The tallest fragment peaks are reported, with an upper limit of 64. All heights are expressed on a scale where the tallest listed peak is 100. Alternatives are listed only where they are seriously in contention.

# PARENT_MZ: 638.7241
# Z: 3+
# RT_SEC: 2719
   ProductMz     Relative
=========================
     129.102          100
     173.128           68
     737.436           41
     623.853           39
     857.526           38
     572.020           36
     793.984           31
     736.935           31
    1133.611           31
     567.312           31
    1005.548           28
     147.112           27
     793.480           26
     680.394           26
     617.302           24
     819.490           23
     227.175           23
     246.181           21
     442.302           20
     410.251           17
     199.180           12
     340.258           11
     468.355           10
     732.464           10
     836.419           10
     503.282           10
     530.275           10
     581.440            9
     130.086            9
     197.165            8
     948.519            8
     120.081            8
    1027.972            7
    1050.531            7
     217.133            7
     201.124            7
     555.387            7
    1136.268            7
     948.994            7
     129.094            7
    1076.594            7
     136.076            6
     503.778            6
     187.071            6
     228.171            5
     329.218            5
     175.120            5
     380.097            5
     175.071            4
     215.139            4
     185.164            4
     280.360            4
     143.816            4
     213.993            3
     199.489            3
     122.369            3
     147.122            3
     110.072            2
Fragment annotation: {"y1-H2O": 129.102, "y1-NH3": 130.086, "y1": 147.112, "a2": 173.128, "internal GE": 187.071, "internal LL-CO": 199.180, "b2": 201.124, "internal TI": 215.139, "internal LL": 227.175, "y2-H2O": 228.171, "y2": 246.181, "b3": 329.218, "internal LLL": 340.258, "y8++": 410.251, "b4": 442.302, "internal KLLL": 468.355, "y10++": 503.282, "b5": 555.387, "y12++": 567.312, "y17+++": 572.020, "y13++": 623.853, "y14++": 680.394, "y7": 732.464, "y15++": 736.935, "y15++ 13C": 737.436, "y16++": 793.480, "y16++ 13C": 793.984, "y8": 819.490, "y17++": 857.526, "y10": 1005.548, "y11": 1076.594, "y12": 1133.611}
Call: TVKLLLLGAGESGKSTIVK - 99%
Mods: none | Formula: C86H156N22O26 | Calculated mass: 1913.1561 Da | Explained intensity: 82% | Observed mass: 1913.150 Da | Order not fixed by the main ion series: T1-V2, G10-E11, G13-I17

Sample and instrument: Source organism: Homo sapiens. Digest: trypsin. Peptide fragmentation: HCD.